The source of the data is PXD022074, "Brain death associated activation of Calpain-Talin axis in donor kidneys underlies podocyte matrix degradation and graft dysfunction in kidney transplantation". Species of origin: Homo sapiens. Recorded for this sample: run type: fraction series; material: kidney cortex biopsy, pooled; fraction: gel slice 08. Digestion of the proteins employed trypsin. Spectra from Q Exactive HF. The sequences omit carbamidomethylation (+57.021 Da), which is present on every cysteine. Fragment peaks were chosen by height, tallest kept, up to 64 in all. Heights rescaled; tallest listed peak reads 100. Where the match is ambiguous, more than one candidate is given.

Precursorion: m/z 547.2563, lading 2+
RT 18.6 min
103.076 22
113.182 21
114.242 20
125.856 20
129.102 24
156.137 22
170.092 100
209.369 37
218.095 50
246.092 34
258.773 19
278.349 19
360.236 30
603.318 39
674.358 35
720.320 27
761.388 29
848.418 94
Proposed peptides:
1. NMSSAGADGRK [0.99]
Chemical formula: C41H72N16O17S
Calculated mass: 1092.4982 Da
Mass error: -0.1 ppm
Matched intensity: 52%
Source protein: Plakophilin-2 (PKP2, Q99959)
Residues: 564-574
Fragment matches: 129.102 is y_1-H2O, 218.095 is a_2, 246.092 is b_2, 360.236 is y_3, 603.318 is y_6, 674.358 is y_7, 761.388 is y_8, 848.418 is y_9